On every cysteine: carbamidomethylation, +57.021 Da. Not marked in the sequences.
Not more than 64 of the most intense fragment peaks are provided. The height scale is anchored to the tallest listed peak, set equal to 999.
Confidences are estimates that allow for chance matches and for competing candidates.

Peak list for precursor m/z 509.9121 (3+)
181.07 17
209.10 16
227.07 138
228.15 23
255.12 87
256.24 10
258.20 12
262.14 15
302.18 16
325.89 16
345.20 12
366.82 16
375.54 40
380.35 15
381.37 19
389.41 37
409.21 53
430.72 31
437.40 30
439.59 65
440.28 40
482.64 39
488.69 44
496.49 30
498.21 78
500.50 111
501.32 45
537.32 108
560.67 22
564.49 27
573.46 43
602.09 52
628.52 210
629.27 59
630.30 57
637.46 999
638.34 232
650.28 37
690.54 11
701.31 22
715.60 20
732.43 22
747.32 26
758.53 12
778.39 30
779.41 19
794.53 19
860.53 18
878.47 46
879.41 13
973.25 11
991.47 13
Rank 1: [Delta:H(2)C(2)]-EVAGHTEQLQM[Oxidation]SR
Probability correct: 0.80
Also possible: none close
Neutral mass: 1526.714 Da
Annotation:
- y11++, 637.46
- y11-H2O++, 628.52
- a2+, 227.07
- y4+, 537.32
- b2+, 255.12
- y3+, 409.21
- y10++, 602.09
- b8+, 878.47
- y9++, 573.46
- y5+, 650.28
- b8-H2O++, 430.72
- y6+, 778.39
- b7-H2O+, 732.43
- y6+ isotope, 779.41
- b8+ isotope, 879.41

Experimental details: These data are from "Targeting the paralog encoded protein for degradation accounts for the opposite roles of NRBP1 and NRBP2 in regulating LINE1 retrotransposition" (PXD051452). Sample origin: Homo sapiens. The sample: strain: MCF-7; material: cells; extract: immunoprecipitate, in-gel trypsin digest. The protease used was trypsin. Fragment masses are of low resolution, good to about 0.5 m/z.